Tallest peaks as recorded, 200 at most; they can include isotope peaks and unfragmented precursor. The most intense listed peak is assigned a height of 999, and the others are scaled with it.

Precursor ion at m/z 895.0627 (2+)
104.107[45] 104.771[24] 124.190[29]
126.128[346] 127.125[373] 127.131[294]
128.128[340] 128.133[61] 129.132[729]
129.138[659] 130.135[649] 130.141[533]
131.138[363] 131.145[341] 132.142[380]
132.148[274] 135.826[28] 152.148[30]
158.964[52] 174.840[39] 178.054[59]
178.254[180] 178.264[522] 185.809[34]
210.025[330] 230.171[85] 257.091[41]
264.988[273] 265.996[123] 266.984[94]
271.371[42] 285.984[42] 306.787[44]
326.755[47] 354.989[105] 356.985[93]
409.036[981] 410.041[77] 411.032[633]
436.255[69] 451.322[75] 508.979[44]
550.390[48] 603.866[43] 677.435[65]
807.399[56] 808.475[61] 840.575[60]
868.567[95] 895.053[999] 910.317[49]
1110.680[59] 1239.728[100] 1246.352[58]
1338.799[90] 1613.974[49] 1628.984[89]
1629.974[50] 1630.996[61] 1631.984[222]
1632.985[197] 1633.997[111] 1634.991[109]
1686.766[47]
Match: (tmtpro)-MK(tmtpro)IEEVK(tmtpro) (high, 90%)
Chemical formula: C62[13C]21H144N12[15N]6O21S
Mass error: +6.0 ppm
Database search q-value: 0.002
From protein: RuvB-like 1 (Ruvbl1, P60122)
Protein's organism: Mus musculus
Observed mass: 1788.111 Da
Order not shown by the fragments: none
Interpreted peaks: [(451.322, "y1"), (550.390, "y2"), (808.475, "y4"), (677.435, "y6^2+"), (436.255, "b1"), (868.567, "b2"), (1110.680, "b4"), (1239.728, "b5"), (1338.799, "b6"), (895.053, "precursor^2+"), (126.128, "tag reporter"), (127.125, "tag reporter"), (127.131, "tag reporter"), (128.128, "tag reporter"), (128.133, "tag reporter"), (129.132, "tag reporter"), (129.138, "tag reporter"), (130.135, "tag reporter"), (130.141, "tag reporter"), (131.138, "tag reporter"), (131.145, "tag reporter"), (132.142, "tag reporter"), (132.148, "tag reporter")]

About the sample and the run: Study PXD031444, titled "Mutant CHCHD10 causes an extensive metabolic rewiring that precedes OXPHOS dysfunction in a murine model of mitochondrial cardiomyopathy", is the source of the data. The analysed material came from Mus musculus. Experimental condition: material: heart. The peptides result from digestion with trypsin. Measured on Orbitrap Fusion Lumos (HCD).